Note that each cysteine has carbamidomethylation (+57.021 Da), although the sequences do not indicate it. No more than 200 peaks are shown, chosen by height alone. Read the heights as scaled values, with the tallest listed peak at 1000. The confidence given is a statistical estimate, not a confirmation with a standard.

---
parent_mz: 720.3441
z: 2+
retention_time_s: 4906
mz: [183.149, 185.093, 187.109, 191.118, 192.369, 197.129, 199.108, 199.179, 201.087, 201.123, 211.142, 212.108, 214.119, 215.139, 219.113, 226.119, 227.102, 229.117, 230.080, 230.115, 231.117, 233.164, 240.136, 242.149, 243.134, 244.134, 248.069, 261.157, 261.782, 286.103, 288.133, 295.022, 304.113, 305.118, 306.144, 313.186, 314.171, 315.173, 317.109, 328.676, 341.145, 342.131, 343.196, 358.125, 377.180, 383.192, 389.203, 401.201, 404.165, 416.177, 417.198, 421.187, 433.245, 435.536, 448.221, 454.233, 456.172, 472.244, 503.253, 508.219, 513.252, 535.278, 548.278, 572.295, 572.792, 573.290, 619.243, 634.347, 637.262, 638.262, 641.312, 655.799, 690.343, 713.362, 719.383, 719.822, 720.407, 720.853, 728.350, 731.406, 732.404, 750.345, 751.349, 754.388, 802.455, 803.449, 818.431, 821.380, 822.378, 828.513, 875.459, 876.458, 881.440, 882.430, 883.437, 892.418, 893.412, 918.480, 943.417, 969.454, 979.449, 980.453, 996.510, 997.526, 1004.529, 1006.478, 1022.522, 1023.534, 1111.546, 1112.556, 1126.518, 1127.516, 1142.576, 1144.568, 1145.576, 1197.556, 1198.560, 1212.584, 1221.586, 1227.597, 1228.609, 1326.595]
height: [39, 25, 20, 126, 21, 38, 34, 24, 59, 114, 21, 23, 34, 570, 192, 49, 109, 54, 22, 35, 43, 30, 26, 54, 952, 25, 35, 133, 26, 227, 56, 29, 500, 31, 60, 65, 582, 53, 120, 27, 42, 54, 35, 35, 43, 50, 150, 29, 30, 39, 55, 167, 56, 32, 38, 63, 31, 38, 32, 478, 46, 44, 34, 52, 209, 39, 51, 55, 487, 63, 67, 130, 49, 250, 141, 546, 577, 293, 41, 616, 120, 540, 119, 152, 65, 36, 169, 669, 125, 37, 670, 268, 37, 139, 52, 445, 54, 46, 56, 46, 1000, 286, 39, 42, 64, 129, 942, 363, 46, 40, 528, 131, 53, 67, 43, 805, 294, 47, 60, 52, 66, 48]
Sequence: LQ[Deamidated]AFSAAIESCNK - confident, 99%
PTMs: deamidation on Q2 | Elemental formula: C61H98N16O22S | Theoretical neutral mass: 1438.6762 Da | Bonds covered: 11 of 12 | Protein match: Peptidyl-prolyl cis-trans isomerase FKBP4 (FKBP4, Q02790) | Protein positions: 332-344 | Species: Homo sapiens | Precursor neutral mass: 1438.674 Da | Order not fixed by the main ion series: N12-K13
Ion assignments: 979.449 y9 | 243.134 b2 | 1197.556 y11 | 821.380 y7 | 314.171 b3 | 215.139 a2 | 750.345 y6 | 1126.518 y10 | 637.262 y5 | 508.219 y4 | 892.418 y8 | 1198.560 y11 M+1 | 980.453 y9 M+1 | 219.113 AF internal | 421.187 y3 | 261.157 y2 | 1127.516 y10 M+1 | 191.118 AF-CO internal | 822.378 y7 M+1 | 751.349 y6 M+1 | 638.262 y5 M+1 | 306.144 AFS internal | 201.087 Q[Deamidated]A internal | 288.133 AFS-H2O internal | 315.173 b3 M+1 | 690.343 b7 | 1326.595 y12 | 377.180 AFSA internal | 230.115 SAA internal | 343.196 SAAI internal | 248.069 SC internal | 404.165 y3-NH3 | 401.201 AIES internal | 244.134 b2 M+1

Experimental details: Sampled organism(s): Homo sapiens. The sample: run type: fraction series; material: cell lysate tryptic digest; method: 2D SCX-RP UHPLC-MS/MS, long gradients; fraction: SCX 20 mM salt step. The proteins had been digested by trypsin. Fragmentation by HCD.